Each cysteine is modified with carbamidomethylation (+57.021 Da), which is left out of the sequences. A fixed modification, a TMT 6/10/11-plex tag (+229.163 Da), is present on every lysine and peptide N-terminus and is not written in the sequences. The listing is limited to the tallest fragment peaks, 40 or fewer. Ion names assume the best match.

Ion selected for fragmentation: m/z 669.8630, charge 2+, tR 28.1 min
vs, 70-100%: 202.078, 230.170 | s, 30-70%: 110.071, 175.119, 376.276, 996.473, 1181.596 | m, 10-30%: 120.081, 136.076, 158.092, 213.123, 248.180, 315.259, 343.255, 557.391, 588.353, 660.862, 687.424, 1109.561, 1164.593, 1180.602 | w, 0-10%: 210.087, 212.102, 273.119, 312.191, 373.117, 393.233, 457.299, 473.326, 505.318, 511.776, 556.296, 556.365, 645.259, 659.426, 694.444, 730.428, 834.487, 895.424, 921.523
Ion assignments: 175.119 is y1 +R, 895.424 is y8, 996.473 is y9 +T, 343.255 is b1 +L, 588.353 is b4 +TGS, 687.424 is b5 +V, 834.487 is b6 +F, 921.523 is b7 +S, 1164.593 is b9 +QD, 158.092 is y1-17, 273.119 is y2-17, 315.259 is a1, 473.326 is a3, 659.426 is a5, 660.862 is precursor-18(2+), 120.081 is immonium F, 230.170 is intact tag
Putative IDs: {"LTGSVFSQDR": 0.99}
PTMs: only the fixed ones; Elemental formula: C55[13C]4H96N15[15N]O19; Calculated mass: 1337.7142 Da; Bonds covered: 7 of 9; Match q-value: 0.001; Stretches of unproven order: G3-S4, Q8-D9

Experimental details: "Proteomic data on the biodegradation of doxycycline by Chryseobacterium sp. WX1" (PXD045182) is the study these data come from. Taxonomy: Chryseobacterium sp. P567. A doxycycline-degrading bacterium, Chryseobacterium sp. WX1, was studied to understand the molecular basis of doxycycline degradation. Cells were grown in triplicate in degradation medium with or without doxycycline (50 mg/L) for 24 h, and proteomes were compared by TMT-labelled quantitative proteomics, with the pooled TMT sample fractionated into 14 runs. Proteins were proteolysed with trypsin. MS2 spectra: HCD, acquired on Orbitrap Exploris 480.